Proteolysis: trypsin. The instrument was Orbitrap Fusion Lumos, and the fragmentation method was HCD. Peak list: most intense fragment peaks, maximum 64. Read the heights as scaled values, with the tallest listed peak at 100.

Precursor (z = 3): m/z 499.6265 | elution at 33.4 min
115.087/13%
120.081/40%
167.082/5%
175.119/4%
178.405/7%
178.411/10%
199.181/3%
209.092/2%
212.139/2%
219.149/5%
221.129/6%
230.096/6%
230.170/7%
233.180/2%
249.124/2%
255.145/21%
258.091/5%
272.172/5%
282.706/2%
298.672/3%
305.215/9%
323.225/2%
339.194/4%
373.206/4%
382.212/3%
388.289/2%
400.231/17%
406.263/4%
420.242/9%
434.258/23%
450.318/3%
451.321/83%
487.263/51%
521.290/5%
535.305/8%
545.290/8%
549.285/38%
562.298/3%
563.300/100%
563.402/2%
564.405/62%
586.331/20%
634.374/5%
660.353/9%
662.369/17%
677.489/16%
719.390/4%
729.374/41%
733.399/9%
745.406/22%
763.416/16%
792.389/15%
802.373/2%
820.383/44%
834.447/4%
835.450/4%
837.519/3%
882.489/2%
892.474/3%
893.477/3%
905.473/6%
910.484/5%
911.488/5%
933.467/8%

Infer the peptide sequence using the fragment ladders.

Precursor neutral mass is 1495.858 Da (m/z 499.6265, charge state 3+).

Start at 19.018 (water plus a proton) and follow the y series from the C-terminus:
y1 451.321: +432.303 = K(+304.21)
y2 564.405: +113.084 = L/I
y3 677.489: +113.084 = L/I
y4 837.519: +160.030 = C(+57.02)
From the final y ion to the whole peptide (MH+): 659.35 = a gap (residues unknown)

Take a proton (1.007) as the start and read the b series from the N-terminus:
b1 434.258: +433.251 = E with the terminal +304.21
b2 563.300: +129.042 = E
b3 660.353: +97.053 = P
b4 820.383: +160.030 = C(+57.02)
b5 933.467: +113.084 = L/I
Last b -> MH+ - H2O (whole peptide): 545.39 = possibly K(+304.21) + L/I (order not shown)

Matched to [+304.2071]-EEPC[+57.0215]LLK[+304.2071], 1495.857 Da calc. The steps do not tell L from I, so the letters chosen there are not shown by the ladders.

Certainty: 99%
Interpreted peaks: 451.321 -> y1+; 564.405 -> y2+; 282.706 -> y2++; 677.489 -> y3+; 837.519 -> y4+; 434.258 -> b1+; 563.300 -> b2+; 660.353 -> b3+; 820.383 -> b4+; 933.467 -> b5+; 545.290 -> b2-H2O+; 802.373 -> b4-H2O+; 406.263 -> a1+; 535.305 -> a2+; 792.389 -> a4+; 905.473 -> a5+; 230.096 -> int. PC[+57.0215]-CO; 258.091 -> int. PC[+57.0215]; 305.215 -> intact tag